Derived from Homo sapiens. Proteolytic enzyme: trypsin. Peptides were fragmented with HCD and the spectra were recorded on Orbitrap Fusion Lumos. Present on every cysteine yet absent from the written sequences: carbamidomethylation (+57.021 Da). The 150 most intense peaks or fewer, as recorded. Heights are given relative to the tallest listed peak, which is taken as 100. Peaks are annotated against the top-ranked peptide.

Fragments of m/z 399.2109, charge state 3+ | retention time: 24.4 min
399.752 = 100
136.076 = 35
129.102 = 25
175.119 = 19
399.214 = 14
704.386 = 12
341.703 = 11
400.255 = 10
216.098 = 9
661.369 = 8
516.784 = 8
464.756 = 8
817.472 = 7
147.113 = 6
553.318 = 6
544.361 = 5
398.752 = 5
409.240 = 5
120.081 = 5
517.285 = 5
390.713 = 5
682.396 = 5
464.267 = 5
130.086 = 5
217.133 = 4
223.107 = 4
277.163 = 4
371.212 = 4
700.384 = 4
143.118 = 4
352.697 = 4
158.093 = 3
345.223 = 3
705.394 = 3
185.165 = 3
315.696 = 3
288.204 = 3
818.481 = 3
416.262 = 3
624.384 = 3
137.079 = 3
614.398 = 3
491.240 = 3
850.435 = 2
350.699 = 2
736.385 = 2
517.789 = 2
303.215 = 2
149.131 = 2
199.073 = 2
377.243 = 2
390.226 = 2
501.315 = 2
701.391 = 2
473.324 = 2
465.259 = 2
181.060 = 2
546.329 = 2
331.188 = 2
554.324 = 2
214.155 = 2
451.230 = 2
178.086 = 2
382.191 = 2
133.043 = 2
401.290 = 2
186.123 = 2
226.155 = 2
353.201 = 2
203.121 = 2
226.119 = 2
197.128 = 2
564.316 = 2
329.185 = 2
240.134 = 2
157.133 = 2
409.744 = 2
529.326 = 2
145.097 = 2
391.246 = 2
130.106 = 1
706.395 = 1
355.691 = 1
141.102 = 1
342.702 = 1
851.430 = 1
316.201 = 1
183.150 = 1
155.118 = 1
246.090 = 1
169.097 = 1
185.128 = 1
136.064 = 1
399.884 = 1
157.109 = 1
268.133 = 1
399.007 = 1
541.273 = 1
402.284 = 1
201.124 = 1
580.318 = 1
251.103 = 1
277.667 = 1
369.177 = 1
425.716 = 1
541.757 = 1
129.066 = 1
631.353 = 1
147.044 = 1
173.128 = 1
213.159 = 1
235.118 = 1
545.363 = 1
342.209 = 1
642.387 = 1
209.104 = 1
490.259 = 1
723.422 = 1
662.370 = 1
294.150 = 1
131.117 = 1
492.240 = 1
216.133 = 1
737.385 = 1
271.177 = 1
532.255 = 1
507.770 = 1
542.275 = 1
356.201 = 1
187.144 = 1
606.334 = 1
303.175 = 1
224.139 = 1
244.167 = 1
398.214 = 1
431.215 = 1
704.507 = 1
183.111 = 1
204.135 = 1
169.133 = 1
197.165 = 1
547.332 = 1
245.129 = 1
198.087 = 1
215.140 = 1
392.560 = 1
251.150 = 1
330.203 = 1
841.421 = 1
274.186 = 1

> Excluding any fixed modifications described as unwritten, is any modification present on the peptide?
Modifications to report: none.

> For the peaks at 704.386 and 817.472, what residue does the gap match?
Here the gap is 113.086, a match for leucine or isoleucine (L/I) with its residue mass of 113.084.

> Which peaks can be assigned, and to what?
y1: 175.119
y2: 274.186
y3: 345.223
y4: 473.324
y5: 544.361
y6: 704.386
y6++: 352.697
y7: 817.472
y7++: 409.240
y9++: 516.784
b2: 251.103
y1-H2O: 157.109
y1-NH3: 158.093
y8-NH3++: 464.756
a2: 223.107
precursor+++: 399.214
int AKA: 271.177
imm C(cam): 133.043
imm Y: 136.076
imm Y isotope: 137.079
y6++ isotope: 353.201
y7++ isotope: 409.744
y8-NH3++ isotope: 465.259
y9++ isotope: 517.285
y9++ 2nd isotope: 517.789
y5 isotope: 545.363
y6 isotope: 705.394
y6 2nd isotope: 706.395
y7 isotope: 818.481

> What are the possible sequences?
YSQICAKAVR (99%)

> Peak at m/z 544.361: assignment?
At m/z 544.361 the ion is y5, which denotes the last 5 residues (AKAVR), charge 1+.

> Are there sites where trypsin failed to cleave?
Yes; the enzyme missed 1, after K7.

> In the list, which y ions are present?
y1, y2, y3, y4, y5, y6, y7 and y9.